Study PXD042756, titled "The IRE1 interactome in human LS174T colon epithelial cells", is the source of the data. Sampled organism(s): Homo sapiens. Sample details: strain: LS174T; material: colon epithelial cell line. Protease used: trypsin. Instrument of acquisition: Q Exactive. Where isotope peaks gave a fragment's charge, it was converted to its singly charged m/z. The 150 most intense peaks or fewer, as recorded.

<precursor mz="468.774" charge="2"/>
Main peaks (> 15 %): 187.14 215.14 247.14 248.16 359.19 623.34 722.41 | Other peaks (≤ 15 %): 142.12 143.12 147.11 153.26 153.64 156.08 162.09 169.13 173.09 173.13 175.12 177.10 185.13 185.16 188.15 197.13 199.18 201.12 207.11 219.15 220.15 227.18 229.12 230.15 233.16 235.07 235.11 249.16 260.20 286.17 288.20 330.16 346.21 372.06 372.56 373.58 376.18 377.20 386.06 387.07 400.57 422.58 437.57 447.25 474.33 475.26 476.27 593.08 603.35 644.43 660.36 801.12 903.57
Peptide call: TIVFVETK 70%; or TLVFVETK 30%
Leucine and isoleucine cannot be told apart here.
Fragment annotation under the best match: [(147.11, "y1+"), (248.16, "y2+"), (377.20, "y3+"), (476.27, "y4+"), (623.34, "y5+"), (722.41, "y6+"), (215.14, "b2+"), (230.15, "y2-H2O+"), (359.19, "y3-H2O+"), (197.13, "b2-H2O+"), (187.14, "a2+"), (201.12, "int VE-CO"), (219.15, "int VF-CO"), (229.12, "int VE"), (247.14, "int VF"), (330.16, "int VET"), (346.21, "int VFV"), (376.18, "int FVE"), (475.26, "int VFVE"), (188.15, "a2+ 13C"), (220.15, "int VF-CO 13C")]